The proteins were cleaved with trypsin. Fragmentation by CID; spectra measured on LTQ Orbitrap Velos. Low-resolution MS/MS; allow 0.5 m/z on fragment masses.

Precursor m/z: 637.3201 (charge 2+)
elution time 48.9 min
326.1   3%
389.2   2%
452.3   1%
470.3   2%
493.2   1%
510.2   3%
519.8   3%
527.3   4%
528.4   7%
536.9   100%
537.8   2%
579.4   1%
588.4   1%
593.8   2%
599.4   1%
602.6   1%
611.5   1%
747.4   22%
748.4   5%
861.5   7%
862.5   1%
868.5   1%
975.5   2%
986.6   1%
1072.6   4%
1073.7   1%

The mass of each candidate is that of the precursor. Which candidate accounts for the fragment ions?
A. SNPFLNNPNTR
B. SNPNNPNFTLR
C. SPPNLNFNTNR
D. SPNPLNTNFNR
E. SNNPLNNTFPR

B; SNPNNPNFTLR. b and y ions matched to peaks: 4 for A, 10 for B, 2 for C, 3 for D and 5 for E.

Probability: 0.99
Marked peaks:
ion	m/z
y3 +TLR	389.2
y6 +PNF	747.4
y7 +N	861.5
y8 +N	975.5
y9 +P	1072.6
y9(2+)	536.9
b5	527.3
b5-NH3	510.2
y6 M+1	748.4
y7 M+1	862.5
y9 M+1	1073.7